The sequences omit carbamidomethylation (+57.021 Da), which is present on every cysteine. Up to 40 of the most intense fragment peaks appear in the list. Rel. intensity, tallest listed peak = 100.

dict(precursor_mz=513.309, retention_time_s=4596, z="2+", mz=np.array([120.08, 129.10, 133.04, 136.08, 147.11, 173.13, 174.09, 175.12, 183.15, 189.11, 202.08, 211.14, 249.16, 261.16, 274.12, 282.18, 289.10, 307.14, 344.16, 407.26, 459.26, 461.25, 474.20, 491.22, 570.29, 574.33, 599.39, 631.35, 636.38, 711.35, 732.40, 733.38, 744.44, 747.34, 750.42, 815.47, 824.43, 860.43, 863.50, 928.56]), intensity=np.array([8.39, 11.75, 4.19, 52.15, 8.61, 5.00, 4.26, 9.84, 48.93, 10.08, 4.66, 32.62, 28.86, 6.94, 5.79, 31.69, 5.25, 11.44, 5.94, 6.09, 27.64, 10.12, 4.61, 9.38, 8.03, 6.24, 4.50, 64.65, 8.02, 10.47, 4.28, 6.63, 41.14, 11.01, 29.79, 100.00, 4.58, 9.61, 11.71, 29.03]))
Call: PLAIGLTGQR
Assignment confidence: near certain
Runners-up: nothing close
PTMs: none
Monoisotopic mass: 1024.6029 Da
Intensity explained: 53%
Bonds covered: 7 of 9
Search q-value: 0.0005
Peptide ends: one end was not made by the enzyme
Order not shown by the fragments: T7-Q9
Ion assignments: 815.47 y8, 631.35 y6, 183.15 a2, 744.44 y7, 211.14 b2, 282.18 b3, 928.56 y9, 461.25 y4, 175.12 y1, 574.33 y5

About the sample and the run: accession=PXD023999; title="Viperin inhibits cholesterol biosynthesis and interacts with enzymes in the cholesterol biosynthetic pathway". The sample under study is from Homo sapiens. Proteins were subjected to digestion with trypsin. Setup: Orbitrap Fusion, HCD.